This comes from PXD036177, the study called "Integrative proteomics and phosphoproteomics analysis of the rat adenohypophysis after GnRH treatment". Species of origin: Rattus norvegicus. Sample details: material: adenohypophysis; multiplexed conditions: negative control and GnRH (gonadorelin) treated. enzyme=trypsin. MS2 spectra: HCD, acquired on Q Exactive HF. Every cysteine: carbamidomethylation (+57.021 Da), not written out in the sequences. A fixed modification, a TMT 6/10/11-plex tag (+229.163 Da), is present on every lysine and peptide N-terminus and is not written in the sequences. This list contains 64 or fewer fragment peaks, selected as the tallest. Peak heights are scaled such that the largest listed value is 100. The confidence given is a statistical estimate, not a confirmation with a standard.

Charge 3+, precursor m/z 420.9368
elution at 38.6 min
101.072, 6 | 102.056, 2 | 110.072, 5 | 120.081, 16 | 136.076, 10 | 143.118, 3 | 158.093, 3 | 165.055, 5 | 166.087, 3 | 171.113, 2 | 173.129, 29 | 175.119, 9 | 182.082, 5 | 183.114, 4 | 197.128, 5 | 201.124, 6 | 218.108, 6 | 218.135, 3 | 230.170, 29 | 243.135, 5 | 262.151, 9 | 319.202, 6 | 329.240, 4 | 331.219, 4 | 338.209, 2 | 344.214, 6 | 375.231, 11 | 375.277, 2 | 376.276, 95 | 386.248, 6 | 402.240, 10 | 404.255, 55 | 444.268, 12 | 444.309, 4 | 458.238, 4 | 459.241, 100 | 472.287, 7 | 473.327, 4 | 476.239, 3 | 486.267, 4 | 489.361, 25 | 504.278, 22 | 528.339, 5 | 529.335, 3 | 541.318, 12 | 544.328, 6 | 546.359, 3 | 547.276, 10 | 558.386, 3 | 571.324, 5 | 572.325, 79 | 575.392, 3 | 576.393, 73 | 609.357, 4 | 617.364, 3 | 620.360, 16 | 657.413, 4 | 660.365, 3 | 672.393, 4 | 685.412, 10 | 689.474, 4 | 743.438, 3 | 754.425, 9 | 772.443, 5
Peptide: NDLISIK (98%)
Modified residues: only the fixed ones
Error: +2.4 ppm
Share of listed intensity explained: 60%
Bonds covered: 6 of 6
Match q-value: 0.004
Precursor neutral mass: 1259.789 Da
Order not fixed by the main ion series: none
Fragment annotation:
| m/z | ion |
|---|---|
| 459.241 | b2 |
| 376.276 | y1 |
| 572.325 | b3 |
| 576.393 | y3 |
| 230.170 | cleaved tag |
| 173.129 | int(IS-CO) |
| 489.361 | y2 |
| 685.412 | b4 |
| 754.425 | b5-H2O |
| 544.328 | a3 |
| 344.214 | b1 |
| 201.124 | int(IS) |
| 772.443 | b5 |
| 657.413 | a4 |
| 689.474 | y4 |
| 183.114 | int(IS-H2O) |
| 558.386 | y3-H2O |